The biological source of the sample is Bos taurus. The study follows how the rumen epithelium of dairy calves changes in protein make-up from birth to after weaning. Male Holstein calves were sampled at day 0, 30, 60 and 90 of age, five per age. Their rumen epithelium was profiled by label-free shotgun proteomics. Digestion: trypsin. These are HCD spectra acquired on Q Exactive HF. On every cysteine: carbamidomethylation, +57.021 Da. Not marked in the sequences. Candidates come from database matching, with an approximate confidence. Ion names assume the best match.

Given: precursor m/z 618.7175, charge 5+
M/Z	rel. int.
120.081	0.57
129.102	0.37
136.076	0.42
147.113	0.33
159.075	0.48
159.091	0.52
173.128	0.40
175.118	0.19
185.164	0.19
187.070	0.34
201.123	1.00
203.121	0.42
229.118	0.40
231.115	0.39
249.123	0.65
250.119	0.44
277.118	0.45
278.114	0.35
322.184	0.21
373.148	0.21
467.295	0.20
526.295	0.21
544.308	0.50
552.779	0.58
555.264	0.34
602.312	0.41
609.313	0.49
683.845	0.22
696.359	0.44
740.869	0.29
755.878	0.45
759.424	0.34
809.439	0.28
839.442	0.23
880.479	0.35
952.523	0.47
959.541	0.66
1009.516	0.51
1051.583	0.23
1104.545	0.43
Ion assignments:
147.113	y1
544.308	y5
1104.545	y10
552.779	y10^2
602.312	y11^2
683.845	y12^2
740.869	y13^2
187.070	b2
373.148	b3
839.442	b8
952.523	b9
1051.583	b10
526.295	b10^2
129.102	y1-H2O
159.075	a2
136.076	immonium Y
159.091	immonium W
Best candidate: GEWIKPGAIVIDCGINYVTDDTKPN(+0.98)GKK
Confidence: 0.85
Formula: C137H217N35O44S
Monoisotopic mass: 3088.5539 Da
Precursor error: -0.9 ppm
Bond coverage: 11 of 27
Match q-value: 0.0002
Protein: C-1-tetrahydrofolate synthase, cytoplasmic (MTHFD1, A4FUD0)
Residues: 224-251
Taxon: Bos taurus